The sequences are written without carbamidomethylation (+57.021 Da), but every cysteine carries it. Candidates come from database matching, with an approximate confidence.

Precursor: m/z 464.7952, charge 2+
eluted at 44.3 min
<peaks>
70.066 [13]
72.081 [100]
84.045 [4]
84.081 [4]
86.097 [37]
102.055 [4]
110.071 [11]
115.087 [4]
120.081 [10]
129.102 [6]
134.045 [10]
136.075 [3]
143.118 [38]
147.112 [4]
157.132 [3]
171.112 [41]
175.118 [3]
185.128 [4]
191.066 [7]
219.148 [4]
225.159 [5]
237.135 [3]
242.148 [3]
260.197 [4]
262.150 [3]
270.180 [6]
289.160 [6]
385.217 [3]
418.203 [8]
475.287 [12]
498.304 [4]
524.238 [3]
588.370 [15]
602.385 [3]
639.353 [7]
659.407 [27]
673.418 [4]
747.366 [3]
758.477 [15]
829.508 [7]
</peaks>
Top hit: VAVALSQLK
Est. probability: 0.99
Also possible: none
Mods: none | Molecular formula: C42H77N11O12 | Calculated mass: 927.5753 Da | Error: +0.6 ppm | Order not fixed by the main ion series: S6-Q7
Fragment matches: 72.081 immonium V, 171.112 b2, 143.118 a2, 86.097 immonium L/I, 659.407 y6, 588.370 y5, 758.477 y7, 475.287 y4, 829.508 y8, 129.102 y1-H2O, 270.180 b3, 84.045 immonium Q-NH3, 147.112 y1, 185.128 int AL, 84.081 immonium K-NH3, 260.197 y2, 157.132 int AL-CO, 242.148 int QL

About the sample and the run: Sample organism: Amycolatopsis mediterranei S699. The sample: material: cells. For digestion, trypsin was used. Spectra from Q Exactive.